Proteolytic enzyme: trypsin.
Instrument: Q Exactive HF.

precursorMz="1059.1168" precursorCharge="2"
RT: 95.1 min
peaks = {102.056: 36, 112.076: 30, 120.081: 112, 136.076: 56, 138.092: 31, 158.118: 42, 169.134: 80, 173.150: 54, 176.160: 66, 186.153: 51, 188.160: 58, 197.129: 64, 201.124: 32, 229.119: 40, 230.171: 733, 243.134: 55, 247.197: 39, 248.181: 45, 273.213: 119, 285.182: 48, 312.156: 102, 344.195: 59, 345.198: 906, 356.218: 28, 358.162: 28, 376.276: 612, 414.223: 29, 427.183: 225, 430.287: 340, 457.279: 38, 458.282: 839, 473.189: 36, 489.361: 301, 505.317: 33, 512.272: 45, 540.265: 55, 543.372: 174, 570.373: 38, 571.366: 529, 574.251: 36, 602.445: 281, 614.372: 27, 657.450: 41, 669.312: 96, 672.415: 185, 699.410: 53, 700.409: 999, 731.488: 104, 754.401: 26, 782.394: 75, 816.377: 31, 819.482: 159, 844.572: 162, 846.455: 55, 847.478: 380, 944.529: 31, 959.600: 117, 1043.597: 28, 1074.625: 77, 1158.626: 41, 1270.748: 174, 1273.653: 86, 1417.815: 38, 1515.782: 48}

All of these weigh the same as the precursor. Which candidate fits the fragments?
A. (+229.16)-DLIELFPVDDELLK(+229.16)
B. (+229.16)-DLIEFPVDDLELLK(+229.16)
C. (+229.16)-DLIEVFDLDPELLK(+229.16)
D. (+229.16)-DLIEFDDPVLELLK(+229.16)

(+229.16)-DLIEFPVDDLELLK(+229.16), candidate B.

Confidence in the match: 0.99
Annotation: 102.056 imm. E; 120.081 imm. F; 169.134 int. PV-28; 197.129 int. PV; 201.124 int. DL-28; 229.119 int. DL; 230.171 whole tag; 243.134 int. IE; 312.156 int. PVD; 344.195 int. FPV; 345.198 b1; 356.218 int. LIE; 358.162 int. DLE; 376.276 y1; 427.183 int. PVDD; 430.287 a2; 458.282 b2; 473.189 int. DDLE; 489.361 y2; 540.265 int. PVDDL; 543.372 a3; 571.366 b3; 602.445 y3; 669.312 int. PVDDLE; 672.415 a4; 700.409 b4; 731.488 y4; 819.482 a5; 844.572 y5; 847.478 b5; 944.529 b6; 959.600 y6; 1043.597 b7; 1074.625 y7; 1158.626 b8; 1270.748 y9; 1273.653 b9; 1417.815 y10; 1515.782 b11